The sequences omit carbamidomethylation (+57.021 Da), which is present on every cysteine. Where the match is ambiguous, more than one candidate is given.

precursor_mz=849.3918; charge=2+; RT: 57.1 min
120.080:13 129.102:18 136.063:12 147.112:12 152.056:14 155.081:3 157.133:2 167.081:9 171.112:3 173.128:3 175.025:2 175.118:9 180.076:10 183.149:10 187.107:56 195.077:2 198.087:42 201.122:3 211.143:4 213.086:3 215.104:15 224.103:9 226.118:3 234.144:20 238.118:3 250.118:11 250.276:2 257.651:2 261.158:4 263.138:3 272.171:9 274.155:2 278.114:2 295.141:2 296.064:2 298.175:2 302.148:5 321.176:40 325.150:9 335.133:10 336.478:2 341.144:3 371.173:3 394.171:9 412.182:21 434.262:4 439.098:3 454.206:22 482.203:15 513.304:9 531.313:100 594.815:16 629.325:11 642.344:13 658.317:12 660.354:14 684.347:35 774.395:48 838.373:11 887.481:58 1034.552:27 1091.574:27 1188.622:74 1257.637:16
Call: DVQS[+79.9663]PGFLNEPLSSK 99%
PTMs: phosphorylation on S4 | Molecular formula: C71H113N18O28P | Monoisotopic mass: 1696.7709 Da | Precursor error: -1.1 ppm | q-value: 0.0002 | Source protein: Outer kinetochore KNL1 complex subunit KNL1 (KNL1, Q8NG31) | Protein positions: 1073-1087 | Species: Homo sapiens | Neutral mass: 1696.769 Da | Stretches of unproven order: D1-V2, Q3-S4
What each peak is: {"147.112": "y(1)", "234.144": "y(2)", "321.176": "y(3)", "434.262": "y(4)", "531.313": "y(5)", "660.354": "y(6)", "774.395": "y(7)", "887.481": "y(8)", "1034.552": "y(9)", "1091.574": "y(10)", "1188.622": "y(11)", "594.815": "y(11)^2", "215.104": "b(2)", "129.102": "y(1)-18", "513.304": "y(5)-18", "642.344": "y(6)-18", "1257.637": "y(12)-98", "629.325": "y(12)-98^2", "325.150": "b(3)-18", "412.182": "b(4)-98", "187.107": "a(2)", "155.081": "int. PG", "173.128": "int. LS-28", "183.149": "int. PL-28", "201.122": "int. LS", "211.143": "int. PL", "261.158": "int. FL", "296.064": "int. QS[+79.9663]", "298.175": "int. PLS", "302.148": "int. PGF", "341.144": "int. NEP", "658.317": "int. PGFLNE", "120.080": "immonium F"}

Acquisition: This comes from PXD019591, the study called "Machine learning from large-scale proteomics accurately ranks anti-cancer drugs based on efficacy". The sample comes from Homo sapiens. Recorded for this sample: material: cancer cell line. The proteins were cleaved with trypsin. Run on Q Exactive Plus.